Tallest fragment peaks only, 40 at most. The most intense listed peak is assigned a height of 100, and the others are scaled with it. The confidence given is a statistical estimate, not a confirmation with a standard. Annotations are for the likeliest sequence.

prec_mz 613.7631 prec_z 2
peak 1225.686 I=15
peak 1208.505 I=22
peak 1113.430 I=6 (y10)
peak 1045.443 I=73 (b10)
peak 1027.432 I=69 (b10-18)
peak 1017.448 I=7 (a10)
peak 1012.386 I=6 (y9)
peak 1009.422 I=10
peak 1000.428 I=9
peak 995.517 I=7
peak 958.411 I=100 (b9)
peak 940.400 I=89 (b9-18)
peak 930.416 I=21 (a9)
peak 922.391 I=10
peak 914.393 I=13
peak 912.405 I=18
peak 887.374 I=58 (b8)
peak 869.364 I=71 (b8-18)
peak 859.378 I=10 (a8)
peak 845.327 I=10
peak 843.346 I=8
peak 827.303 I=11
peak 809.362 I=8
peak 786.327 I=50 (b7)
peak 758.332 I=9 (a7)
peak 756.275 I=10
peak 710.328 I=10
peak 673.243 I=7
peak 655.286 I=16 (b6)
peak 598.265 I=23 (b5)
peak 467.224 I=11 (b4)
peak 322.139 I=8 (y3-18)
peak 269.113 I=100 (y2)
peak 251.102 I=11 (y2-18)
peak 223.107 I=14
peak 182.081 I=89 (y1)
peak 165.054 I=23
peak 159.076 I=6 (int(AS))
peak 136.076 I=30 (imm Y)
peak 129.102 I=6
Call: LTDHMGMTASY
Posterior probability: 0.99
Also possible: none found
PTMs: none
Chemical formula: C51H79N13O18S2
Calculated monoisotopic mass: 1225.5107 Da
Precursor mass error: +0.7 ppm
Explained intensity: 80%
Bonds covered: 9 of 10
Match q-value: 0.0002
From protein: Separin (ESPL1, Q14674)
Location: 449-459
Taxon: Homo sapiens
Precursor neutral mass: 1225.512 Da

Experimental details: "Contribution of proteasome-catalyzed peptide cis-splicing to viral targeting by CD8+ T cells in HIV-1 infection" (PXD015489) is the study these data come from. Species sampled: Homo sapiens. Sample conditions: strain: C8166; material: T cell line cells; treatment: uninfected; extract: HLA class I-bound peptides (W6/32 immunoprecipitation). These peptides were analyzed without prior protease digestion. The measurements were made on Orbitrap Fusion Lumos.